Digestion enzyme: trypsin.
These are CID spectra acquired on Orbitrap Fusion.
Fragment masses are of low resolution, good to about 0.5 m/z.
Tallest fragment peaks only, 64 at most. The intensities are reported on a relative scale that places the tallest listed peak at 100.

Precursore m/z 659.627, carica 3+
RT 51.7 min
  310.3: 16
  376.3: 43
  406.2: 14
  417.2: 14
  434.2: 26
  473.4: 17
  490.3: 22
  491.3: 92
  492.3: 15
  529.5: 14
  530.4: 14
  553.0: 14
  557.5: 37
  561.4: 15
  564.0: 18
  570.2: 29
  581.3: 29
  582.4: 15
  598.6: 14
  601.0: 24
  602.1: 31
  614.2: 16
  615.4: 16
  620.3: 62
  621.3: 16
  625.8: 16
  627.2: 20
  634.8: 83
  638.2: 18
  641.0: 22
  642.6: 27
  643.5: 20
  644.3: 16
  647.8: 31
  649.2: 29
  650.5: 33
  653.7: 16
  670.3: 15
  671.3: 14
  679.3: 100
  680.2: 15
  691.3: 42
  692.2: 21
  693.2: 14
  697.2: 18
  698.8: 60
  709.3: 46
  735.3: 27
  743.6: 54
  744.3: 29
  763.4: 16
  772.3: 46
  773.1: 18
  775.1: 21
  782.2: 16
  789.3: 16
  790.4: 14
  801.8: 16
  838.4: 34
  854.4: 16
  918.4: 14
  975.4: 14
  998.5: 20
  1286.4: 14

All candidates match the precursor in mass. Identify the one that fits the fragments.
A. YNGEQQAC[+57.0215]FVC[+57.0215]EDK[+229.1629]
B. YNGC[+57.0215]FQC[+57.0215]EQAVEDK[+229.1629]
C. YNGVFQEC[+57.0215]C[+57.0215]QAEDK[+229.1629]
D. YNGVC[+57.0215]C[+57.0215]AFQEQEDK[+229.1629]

C - YNGVFQEC[+57.0215]C[+57.0215]QAEDK[+229.1629].

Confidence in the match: near certain, 99%
Peak annotations:
* 376.3 = y1+
* 491.3 = y2+
* 620.3 = y3+
* 691.3 = y4+
* 490.3 = y6++
* 570.2 = y7++
* 634.8 = y8++
* 698.8 = y9++
* 772.3 = y10++
* 434.2 = b4+
* 581.3 = b5+
* 709.3 = b6+
* 838.4 = b7+
* 998.5 = b8+
* 679.3 = b11++
* 743.6 = b12++
* 801.8 = b13++
* 763.4 = y10-H2O++
* 670.3 = b11-H2O++
* 406.2 = a4+
* 653.7 = precursor-H2O+++
* 492.3 = y2+ M+1
* 621.3 = y3+ M+1
* 692.2 = y4+ M+1